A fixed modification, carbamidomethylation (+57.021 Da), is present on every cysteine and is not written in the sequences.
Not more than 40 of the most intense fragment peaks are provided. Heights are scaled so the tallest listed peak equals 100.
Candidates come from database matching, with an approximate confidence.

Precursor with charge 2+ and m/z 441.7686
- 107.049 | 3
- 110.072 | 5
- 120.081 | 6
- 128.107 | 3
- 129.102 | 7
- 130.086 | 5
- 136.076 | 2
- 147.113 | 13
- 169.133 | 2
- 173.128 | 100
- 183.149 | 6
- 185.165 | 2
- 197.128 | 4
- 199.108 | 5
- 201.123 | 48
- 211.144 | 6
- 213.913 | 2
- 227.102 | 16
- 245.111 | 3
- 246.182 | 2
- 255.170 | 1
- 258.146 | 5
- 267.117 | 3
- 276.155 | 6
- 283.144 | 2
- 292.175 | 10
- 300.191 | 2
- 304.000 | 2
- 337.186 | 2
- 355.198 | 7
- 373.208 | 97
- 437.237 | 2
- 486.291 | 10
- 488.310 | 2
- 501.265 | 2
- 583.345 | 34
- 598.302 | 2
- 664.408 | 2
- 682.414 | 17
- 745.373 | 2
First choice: SIVPLPEK, near certain
PTMs: none
Calculated mass: 881.5222 Da
Error: +0.5 ppm
Explained intensity: 90%
Bonds covered: 6 of 7
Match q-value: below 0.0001
Source protein: Lysine--tRNA ligase (lysS, A0AAI8MIZ1)
Protein positions: 146-153
Observed mass: 881.523 Da
Fragment assignments:
- 107.049 | 3 (?)
- 110.072 | 5 (?)
- 120.081 | 6 (?)
- 128.107 | 3 (?)
- 129.102 | 7 (y1-H2O+)
- 130.086 | 5 (y1-NH3+)
- 136.076 | 2 (?)
- 147.113 | 13 (y1+)
- 169.133 | 2 (internal VP-CO)
- 173.128 | 100 (a2+)
- 183.149 | 6 (internal PL-CO)
- 185.165 | 2 (?)
- 197.128 | 4 (internal VP)
- 199.108 | 5 (internal PE-CO)
- 201.123 | 48 (b2+)
- 211.144 | 6 (internal PL)
- 213.913 | 2 (?)
- 227.102 | 16 (internal PE)
- 245.111 | 3 (?)
- 246.182 | 2 (?)
- 255.170 | 1 (?)
- 258.146 | 5 (y2-H2O+)
- 267.117 | 3 (?)
- 276.155 | 6 (y2+)
- 283.144 | 2 (?)
- 292.175 | 10 (y5++)
- 300.191 | 2 (b3+)
- 304.000 | 2 (?)
- 337.186 | 2 (?)
- 355.198 | 7 (y3-H2O+)
- 373.208 | 97 (y3+)
- 437.237 | 2 (internal PLPE)
- 486.291 | 10 (y4+)
- 488.310 | 2 (?)
- 501.265 | 2 (?)
- 583.345 | 34 (y5+)
- 598.302 | 2 (?)
- 664.408 | 2 (y6-H2O+)
- 682.414 | 17 (y6+)
- 745.373 | 2 (?)

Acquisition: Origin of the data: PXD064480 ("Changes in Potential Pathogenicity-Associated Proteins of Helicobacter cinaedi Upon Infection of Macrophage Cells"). The sample was obtained from Helicobacter cinaedi CCUG 18818 = ATCC BAA-847. Recorded for this sample: strain: ATCC BAA-847. enzyme=trypsin. Acquisition instrument: Q Exactive HF.